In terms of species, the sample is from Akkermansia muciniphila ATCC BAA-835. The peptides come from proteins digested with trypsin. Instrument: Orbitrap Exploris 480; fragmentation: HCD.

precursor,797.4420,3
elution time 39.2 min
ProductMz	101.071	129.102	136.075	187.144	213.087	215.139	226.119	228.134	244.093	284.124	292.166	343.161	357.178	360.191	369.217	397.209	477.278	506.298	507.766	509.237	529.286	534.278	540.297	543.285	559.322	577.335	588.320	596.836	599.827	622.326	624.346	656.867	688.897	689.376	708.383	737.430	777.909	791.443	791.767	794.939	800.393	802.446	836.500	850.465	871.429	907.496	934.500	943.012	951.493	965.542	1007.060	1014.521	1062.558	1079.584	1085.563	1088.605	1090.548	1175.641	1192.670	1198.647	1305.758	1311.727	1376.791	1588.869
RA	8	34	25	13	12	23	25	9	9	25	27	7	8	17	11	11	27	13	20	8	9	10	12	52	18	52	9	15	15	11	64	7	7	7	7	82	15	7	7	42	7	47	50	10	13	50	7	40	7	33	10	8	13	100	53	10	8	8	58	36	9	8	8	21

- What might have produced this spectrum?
  LTYKAPQPDAIINEVIFSSRK (prob. 0.99)

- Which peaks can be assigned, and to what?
  477.278: y4; 624.346: y5; 737.430: y6; 369.217: y6^2; 836.500: y7; 965.542: y8; 1079.584: y9; 540.297: y9^2; 1192.670: y10; 596.836: y10^2; 1305.758: y11; 1376.791: y12; 688.897: y12^2; 1588.869: y14; 794.939: y14^2; 907.496: y16^2; 943.012: y17^2; 1007.060: y18^2; 215.139: b2; 506.298: b4; 577.335: b5; 802.446: b7; 1014.521: b9; 507.766: b9^2; 1085.563: b10; 543.285: b10^2; 1198.647: b11; 599.827: b11^2; 1311.727: b12; 777.909: b14^2; 129.102: y1-H2O; 1062.558: y9-NH3; 1175.641: y10-NH3; 588.320: y10-NH3^2; 934.500: y17-NH3^2; 360.191: b3-H2O; 559.322: b5-H2O; 534.278: b10-H2O^2; 187.144: a2; 791.443: prec-H2O^3; 791.767: prec-NH3^3; 213.087: int PD; 226.119: int PQ; 228.134: int IN; 244.093: int NE; 284.124: int PDA; 292.166: int YK; 343.161: int NEV; 357.178: int INE; 397.209: int PDAI; 509.237: int PQPDA; 101.071: imm. Q; 136.075: imm. Y